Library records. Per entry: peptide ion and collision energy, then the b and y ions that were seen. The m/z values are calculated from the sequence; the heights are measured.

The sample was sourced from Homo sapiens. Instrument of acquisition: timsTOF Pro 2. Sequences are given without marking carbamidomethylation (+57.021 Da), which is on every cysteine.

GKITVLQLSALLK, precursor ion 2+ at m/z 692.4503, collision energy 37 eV
[1085.69,100] y10
[299.21,86] b3
[531.35,84] y5
[940.58,84] b9
[885.58,70] y8
[612.41,66] b6
[644.43,61] y6
[400.26,54] b4
[499.32,54] b5
[740.47,38] b7
[1198.78,36] y11
[373.28,29] y3
[984.65,15] y9
[444.32,12] y4
[772.49,12] y7
[1011.62,12] b10
[1124.70,12] b11

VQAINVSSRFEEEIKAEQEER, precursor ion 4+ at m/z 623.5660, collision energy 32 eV
[501.76,100] y8 2+
[561.26,53] y4
[761.34,48] y6
[445.22,42] y7 2+
[630.81,37] y10 2+
[1002.52,36] y8
[304.16,34] y2
[695.33,34] y11 2+
[889.44,29] y7
[228.13,18] b2
[690.31,9] y5
[890.43,9] y14 2+
[983.48,9] y16 2+
[1040.50,9] y17 2+
[1260.61,8] y10

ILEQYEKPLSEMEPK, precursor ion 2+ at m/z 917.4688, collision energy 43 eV
[244.17,100] y2
[1461.73,79] b12
[720.32,64] y6
[484.28,48] b4
[930.46,46] y8
[1187.60,45] y10
[1330.69,41] b11
[1058.56,25] y9
[1607.76,25] y13
[1590.77,23] b13
[373.21,22] y3
[1350.66,13] y11
[647.34,12] b5
[833.41,12] y7

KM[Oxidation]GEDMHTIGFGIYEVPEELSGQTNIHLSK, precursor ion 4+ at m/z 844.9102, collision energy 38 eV
[717.33,100] b13 2+
[333.16,68] b3
[558.74,68] b10 2+
[542.79,61] y10 2+
[890.96,59] y16 2+
[912.92,54] b16 2+
[863.38,49] b15 2+
[812.46,42] y7
[1059.46,41] b9
[423.17,40] b7 2+
[632.28,40] b11 2+
[484.29,39] y4
[530.23,38] b9 2+
[599.33,38] y11 2+
[798.86,33] b14 2+
[660.79,31] b12 2+
[711.41,29] y6
[1190.55,29] b21 2+
[997.54,22] y9
[776.90,22] y14 2+
[597.37,20] y5
[940.52,17] y8
[663.85,16] y12 2+
[1084.57,15] y10
[1433.66,9] b13
[473.69,8] b8 2+
[708.27,8] b6
[1197.66,8] y11
[1552.80,8] y14

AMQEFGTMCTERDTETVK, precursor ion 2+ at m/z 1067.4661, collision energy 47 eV
[347.23,100] y3
[1557.61,87] b13
[692.35,80] y6
[476.27,76] y4
[331.14,67] b3
[460.19,53] b4
[577.32,24] y5
[977.49,24] y8
[1527.68,22] y13

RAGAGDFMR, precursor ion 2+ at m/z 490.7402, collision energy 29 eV
[528.25,100] b6
[453.23,62] y3
[824.37,33] y8
[675.32,32] b7
[413.23,21] b5
[356.20,18] b4
[753.33,14] y7
[806.36,5] b8
[306.16,5] y2
[625.28,4] y5
[696.31,4] y6

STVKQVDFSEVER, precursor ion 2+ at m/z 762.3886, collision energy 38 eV
[1108.53,100] y9
[619.30,86] y5
[881.40,57] y7
[758.40,41] b7
[1121.55,35] b10
[544.31,30] b5
[1236.62,30] y10
[766.37,11] y6

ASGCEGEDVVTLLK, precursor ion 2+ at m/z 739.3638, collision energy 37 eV
[474.33,100] y4
[973.56,73] y9
[787.49,64] y7
[1102.60,49] y10
[573.40,41] y5
[916.53,32] y8
[260.20,31] y2
[806.26,30] b8
[562.19,29] b6
[1319.65,25] y12
[373.28,20] y3
[1004.40,17] b10
[1262.63,16] y11
[376.13,14] b4
[905.33,13] b9
[1105.45,12] b11
[1331.61,10] b13
[505.17,6] b5
[672.47,6] y6
[691.24,6] b7

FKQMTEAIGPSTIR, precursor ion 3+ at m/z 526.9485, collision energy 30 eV
[630.36,100] y6
[743.44,59] y7
[573.34,55] y5
[476.28,52] y4
[404.23,49] b3
[552.28,47] b10 2+
[389.25,29] y3
[765.36,24] b6

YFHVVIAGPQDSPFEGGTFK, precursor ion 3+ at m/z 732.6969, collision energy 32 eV
[887.48,100] b8
[441.72,81] y8 2+
[882.44,77] y8
[655.31,75] y12 2+
[448.20,43] b3
[683.82,43] y13 2+
[444.24,39] b8 2+
[646.33,34] b5
[759.42,33] b6
[830.46,33] b7
[657.83,31] b12 2+
[614.31,31] b11 2+
[1084.49,27] y10
[492.77,24] b9 2+
[638.31,24] y6
[969.47,23] y9
[547.27,22] b4
[706.35,21] b13 2+
[294.18,19] y2
[509.27,18] y5
[556.80,18] b10 2+
[719.34,16] y14 2+
[1112.59,16] b10
[1309.61,15] y12
[1366.63,15] y13
[485.24,13] y9 2+
[984.53,12] b9
[779.89,11] b14 2+
[1314.65,11] b12
[452.25,10] y4
[606.78,9] y11 2+
[1212.55,9] y11
[775.88,9] y15 2+
[1227.62,9] b11
[395.23,4] y3
[785.38,4] y7

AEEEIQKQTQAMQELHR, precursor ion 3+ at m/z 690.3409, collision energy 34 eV
[805.93,100] y13 2+
[554.30,91] y4
[682.36,81] y5
[813.40,80] y6
[459.17,76] b4
[330.13,74] b3
[506.75,67] y8 2+
[749.38,66] y12 2+
[572.26,65] b5
[557.28,54] y9 2+
[870.45,54] y14 2+
[884.44,54] y7
[628.81,50] b11 2+
[934.97,50] y15 2+
[593.29,48] b10 2+
[1113.55,46] y9
[685.35,39] y11 2+
[1012.50,37] y8
[407.21,30] y6 2+
[1241.61,28] y10
[529.26,25] b9 2+
[312.18,24] y2
[442.72,14] y7 2+
[425.26,13] y3
[956.47,12] b8
[621.31,11] y10 2+
[700.31,11] b6

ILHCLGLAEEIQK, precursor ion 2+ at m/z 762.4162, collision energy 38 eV
[1000.57,100] y9
[637.35,93] b5
[524.26,88] b4
[364.23,85] b3
[388.26,74] y3
[887.48,72] y8
[275.17,66] y2
[1160.60,66] y10
[1249.66,62] b11
[878.49,59] b8
[807.45,51] b7
[1297.66,51] y11
[517.30,34] y4
[694.37,34] b6
[830.46,18] y7
[717.38,15] y6
[1136.58,15] b10
[646.34,13] y5

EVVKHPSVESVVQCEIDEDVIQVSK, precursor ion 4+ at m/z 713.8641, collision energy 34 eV
[596.32,100] b11 2+
[1090.51,82] b19 2+
[574.36,68] y5
[461.27,65] y4
[854.42,58] b15 2+
[968.48,51] b17 2+
[546.79,43] b10 2+
[1145.60,38] y10
[456.28,37] b4
[1418.76,36] b13
[1290.71,35] b12
[328.19,32] b3
[1274.65,27] y11
[788.45,26] y7
[645.86,25] b12 2+
[673.42,23] y6
[1191.64,23] b11
[1092.57,21] b10
[1260.62,20] b22 2+
[917.49,19] y8
[389.22,12] b7 2+
[1032.52,12] y9
[1434.68,12] y12
[777.43,11] b7
[1082.03,10] y19 2+

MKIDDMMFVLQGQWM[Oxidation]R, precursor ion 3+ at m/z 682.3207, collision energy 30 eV
[411.19,100] y6 2+
[693.31,93] y5
[508.23,86] y3
[517.27,84] y8 2+
[821.37,84] y6
[612.79,83] b10 2+
[322.15,60] y2
[467.73,48] y7 2+
[865.36,47] b7
[1224.58,47] b10
[934.46,41] y7
[488.25,35] b4
[1012.43,35] b8
[506.72,34] b8 2+
[734.32,33] b6
[373.23,30] b3
[433.18,27] b7 2+
[603.28,14] b5
[636.29,13] y4
[1111.50,13] b9
[1180.59,13] y9
[1352.64,12] b11